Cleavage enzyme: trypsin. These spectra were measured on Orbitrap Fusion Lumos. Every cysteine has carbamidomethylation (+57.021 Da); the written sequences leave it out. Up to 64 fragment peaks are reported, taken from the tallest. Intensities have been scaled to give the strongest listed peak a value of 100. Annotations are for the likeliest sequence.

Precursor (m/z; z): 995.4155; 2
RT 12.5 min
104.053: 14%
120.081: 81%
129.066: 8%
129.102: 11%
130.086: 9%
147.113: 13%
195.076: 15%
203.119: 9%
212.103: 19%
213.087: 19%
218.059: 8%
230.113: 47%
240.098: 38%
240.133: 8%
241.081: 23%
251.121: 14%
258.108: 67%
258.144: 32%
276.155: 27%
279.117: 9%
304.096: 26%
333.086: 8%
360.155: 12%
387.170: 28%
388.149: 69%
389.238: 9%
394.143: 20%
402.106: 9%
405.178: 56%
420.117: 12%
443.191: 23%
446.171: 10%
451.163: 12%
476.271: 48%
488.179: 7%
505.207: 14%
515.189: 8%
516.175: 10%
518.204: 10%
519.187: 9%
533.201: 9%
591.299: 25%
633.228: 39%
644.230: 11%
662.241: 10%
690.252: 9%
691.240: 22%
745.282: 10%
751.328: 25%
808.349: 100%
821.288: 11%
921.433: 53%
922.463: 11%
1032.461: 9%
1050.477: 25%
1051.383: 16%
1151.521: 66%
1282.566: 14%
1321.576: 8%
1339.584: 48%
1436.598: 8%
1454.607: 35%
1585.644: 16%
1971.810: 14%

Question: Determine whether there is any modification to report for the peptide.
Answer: Negative.

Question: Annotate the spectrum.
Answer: 104.053 (imm. M), 120.081 (imm. F), 129.102 (y1-H2O), 130.086 (y1-NH3), 147.113 (y1), 218.059 (internal-GC), 230.113 (a2), 240.098 (b2-H2O), 241.081 (b2-NH3), 251.121 (internal-FM-CO), 258.108 (b2), 258.144 (y2-H2O), 276.155 (y2), 279.117 (internal-FM), 304.096 (internal-MDG), 333.086 (internal-GCD), 388.149 (b3-NH3), 389.238 (y3), 394.143 (internal-FMD), 405.178 (b3), 420.117 (internal-GCDS), 446.171 (internal-LGCD), 451.163 (internal-FMDG), 476.271 (y4), 518.204 (b4-H2O), 519.187 (b4-NH3), 591.299 (y5), 633.228 (b5-H2O), 690.252 (b6-H2O), 691.240 (b6-NH3), 751.328 (y6), 808.349 (y7), 821.288 (b7-H2O), 921.433 (y8), 1032.461 (y9-H2O), 1050.477 (y9), 1051.383 (b9-H2O), 1151.521 (y10), 1282.566 (y11), 1321.576 (y12-H2O), 1339.584 (y12), 1436.598 (y13-H2O), 1454.607 (y13), 1585.644 (y14)

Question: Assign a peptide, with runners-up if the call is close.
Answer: QEFMDGMTELGCDSIEK 99%

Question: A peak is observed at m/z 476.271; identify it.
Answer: m/z 476.271, ion y4, the last 4 residues (SIEK), charge 1+.

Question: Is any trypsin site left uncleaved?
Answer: Missed sites: 0.